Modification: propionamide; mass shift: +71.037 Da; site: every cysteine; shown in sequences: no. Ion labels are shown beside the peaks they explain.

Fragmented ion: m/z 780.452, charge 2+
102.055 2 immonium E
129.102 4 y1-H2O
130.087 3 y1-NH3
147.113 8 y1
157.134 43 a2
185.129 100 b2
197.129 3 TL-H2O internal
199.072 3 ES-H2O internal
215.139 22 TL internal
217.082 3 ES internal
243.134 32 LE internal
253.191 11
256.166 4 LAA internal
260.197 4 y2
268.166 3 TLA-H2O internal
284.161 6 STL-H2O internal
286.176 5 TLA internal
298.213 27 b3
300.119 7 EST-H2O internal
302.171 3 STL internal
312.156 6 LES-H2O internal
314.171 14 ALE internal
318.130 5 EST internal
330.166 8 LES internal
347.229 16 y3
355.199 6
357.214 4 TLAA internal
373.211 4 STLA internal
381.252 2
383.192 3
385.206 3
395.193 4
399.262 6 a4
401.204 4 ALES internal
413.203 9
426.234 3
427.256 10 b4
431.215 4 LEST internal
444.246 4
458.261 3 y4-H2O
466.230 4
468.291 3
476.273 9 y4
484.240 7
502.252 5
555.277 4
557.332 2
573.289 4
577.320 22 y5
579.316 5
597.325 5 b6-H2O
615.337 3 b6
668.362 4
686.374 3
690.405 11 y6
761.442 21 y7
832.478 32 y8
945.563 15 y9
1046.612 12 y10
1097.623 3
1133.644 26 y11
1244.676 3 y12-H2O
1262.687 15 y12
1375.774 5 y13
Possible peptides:
1. LALESTLAAITESLK - secure
Mods: none
Monoisotopic mass: 1558.8818 Da
Bond coverage: 13 of 14
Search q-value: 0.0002
Order not shown by the fragments: L1-A2

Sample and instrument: Protease for the digest: trypsin. What were the spectra measured on? Q Exactive.